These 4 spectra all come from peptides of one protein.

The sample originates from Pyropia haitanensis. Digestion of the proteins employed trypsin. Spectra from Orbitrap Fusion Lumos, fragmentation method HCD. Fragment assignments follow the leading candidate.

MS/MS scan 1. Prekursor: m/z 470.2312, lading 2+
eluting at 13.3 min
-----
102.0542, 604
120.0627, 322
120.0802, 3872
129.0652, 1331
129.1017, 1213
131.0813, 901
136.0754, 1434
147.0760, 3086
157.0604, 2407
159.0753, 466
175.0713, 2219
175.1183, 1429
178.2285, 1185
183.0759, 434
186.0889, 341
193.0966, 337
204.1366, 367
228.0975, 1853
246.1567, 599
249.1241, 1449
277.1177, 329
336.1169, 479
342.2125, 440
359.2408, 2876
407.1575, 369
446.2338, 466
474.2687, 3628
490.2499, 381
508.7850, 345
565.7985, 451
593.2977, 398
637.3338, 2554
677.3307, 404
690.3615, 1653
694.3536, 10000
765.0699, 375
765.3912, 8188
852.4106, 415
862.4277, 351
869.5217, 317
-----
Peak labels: 175.1183 = y1 +R, 246.1567 = y2 +A, 359.2408 = y3 +L, 474.2687 = y4 +D, 637.3338 = y5 +Y, 694.3536 = y6 +G, 765.3912 = y7 +A, 175.0713 = b2 +SS, 342.2125 = y3-NH3, 677.3307 = y6-NH3, 157.0604 = b2-H2O, 228.0975 = b3-H2O, 147.0760 = a2, 129.0652 = int. AG, 131.0813 = int. SA-CO, 159.0753 = int. SA, 336.1169 = int. GYD, 407.1575 = int. AGYD, 136.0754 = immonium Y
Candidate sequences: {"SSAGYDLAR": "99%"}

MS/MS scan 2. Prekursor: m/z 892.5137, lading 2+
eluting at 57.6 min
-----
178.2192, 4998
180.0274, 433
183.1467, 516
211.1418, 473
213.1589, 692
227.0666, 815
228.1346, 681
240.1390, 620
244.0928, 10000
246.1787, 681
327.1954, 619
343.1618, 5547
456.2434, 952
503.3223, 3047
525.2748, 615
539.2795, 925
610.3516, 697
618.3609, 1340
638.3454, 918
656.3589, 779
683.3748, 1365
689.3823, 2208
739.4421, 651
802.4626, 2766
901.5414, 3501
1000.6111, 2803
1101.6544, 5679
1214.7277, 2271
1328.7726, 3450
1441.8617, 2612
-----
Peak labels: 246.1787 = y2 +VK, 503.3223 = y5 +GTV, 689.3823 = y7 +AD, 802.4626 = y8 +L, 901.5414 = y9 +V, 1000.6111 = y10 +V, 1101.6544 = y11 +T, 1214.7277 = y12 +L, 1328.7726 = y13 +N, 1441.8617 = y14 +L, 244.0928 = b2 +DQ, 343.1618 = b3 +V, 456.2434 = b4 +L, 683.3748 = b6 +NL, 227.0666 = b2-NH3, 213.1589 = int. VL, 228.1346 = int. QV
Candidate sequences: {"DQVLNLTVVLADGTVVK": "99%"}

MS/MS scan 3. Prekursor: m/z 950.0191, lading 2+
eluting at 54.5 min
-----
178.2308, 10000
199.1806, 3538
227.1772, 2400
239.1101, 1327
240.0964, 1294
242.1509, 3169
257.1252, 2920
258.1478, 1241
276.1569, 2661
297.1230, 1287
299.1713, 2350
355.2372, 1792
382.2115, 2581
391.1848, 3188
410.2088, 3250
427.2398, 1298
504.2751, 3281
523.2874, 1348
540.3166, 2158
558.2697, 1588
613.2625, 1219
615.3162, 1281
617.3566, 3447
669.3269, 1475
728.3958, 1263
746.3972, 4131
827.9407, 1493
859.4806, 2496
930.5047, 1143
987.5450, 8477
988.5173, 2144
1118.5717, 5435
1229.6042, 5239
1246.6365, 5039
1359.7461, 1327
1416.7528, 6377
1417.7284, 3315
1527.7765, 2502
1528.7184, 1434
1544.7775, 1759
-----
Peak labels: 276.1569 = y2 +EK, 391.1848 = y3 +D, 504.2751 = y4 +L, 617.3566 = y5 +L, 746.3972 = y6 +E, 859.4806 = y7 +I, 930.5047 = y8 +A, 987.5450 = y9 +G, 1118.5717 = y10 +M, 1246.6365 = y11 +Q, 1359.7461 = y12 +I, 1416.7528 = y13 +G, 1544.7775 = y14 +Q, 227.1772 = b2 +IL, 355.2372 = b3 +Q, 540.3166 = b5 +QG, 258.1478 = y2-H2O, 728.3958 = y6-H2O, 1229.6042 = y11-NH3, 615.3162 = y11-NH3²⁺, 1527.7765 = y14-NH3, 827.9407 = y15-H2O²⁺, 523.2874 = b5-NH3, 199.1806 = a2, 242.1509 = int. LQ, 257.1252 = int. QQ, 299.1713 = int. QGI
Candidate sequences: {"ILQQGIQMGAIELLDEK": "99%"}

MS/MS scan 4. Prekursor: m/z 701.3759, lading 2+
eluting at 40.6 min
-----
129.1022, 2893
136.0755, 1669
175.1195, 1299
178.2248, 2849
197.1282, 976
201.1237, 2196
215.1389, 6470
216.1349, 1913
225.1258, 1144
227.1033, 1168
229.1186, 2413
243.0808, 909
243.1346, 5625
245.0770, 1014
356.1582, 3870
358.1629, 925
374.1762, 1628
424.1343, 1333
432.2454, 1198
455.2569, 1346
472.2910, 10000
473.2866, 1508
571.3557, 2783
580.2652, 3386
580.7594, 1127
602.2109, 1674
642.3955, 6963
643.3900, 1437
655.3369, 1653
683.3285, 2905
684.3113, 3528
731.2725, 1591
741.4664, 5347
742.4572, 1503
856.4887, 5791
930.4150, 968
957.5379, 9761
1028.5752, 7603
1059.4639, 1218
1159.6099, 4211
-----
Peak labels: 175.1195 = y1 +R, 472.2910 = y4 +PLS, 571.3557 = y5 +V, 642.3955 = y6 +A, 741.4664 = y7 +V, 856.4887 = y8 +D, 957.5379 = y9 +T, 1028.5752 = y10 +A, 1159.6099 = y11 +M, 243.1346 = b2 +EL, 374.1762 = b3 +M, 455.2569 = y4-NH3, 225.1258 = b2-H2O, 215.1389 = a2, 197.1282 = int. VP, 201.1237 = int. LS
Candidate sequences: {"ELMATDVAVPLSR": "99%"}

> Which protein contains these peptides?
Uncharacterized protein (I4F81_003334, A0ACC3BRW8, Pyropia yezoensis).

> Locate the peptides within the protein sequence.
DQVLNLTVVLADGTVVK (776-792), SSAGYDLAR (800-808), ILQQGIQMGAIELLDEK (854-870), ELMATDVAVPLSR (949-961).

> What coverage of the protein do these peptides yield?
Sequence coverage is 5% (56 of 1098 residues).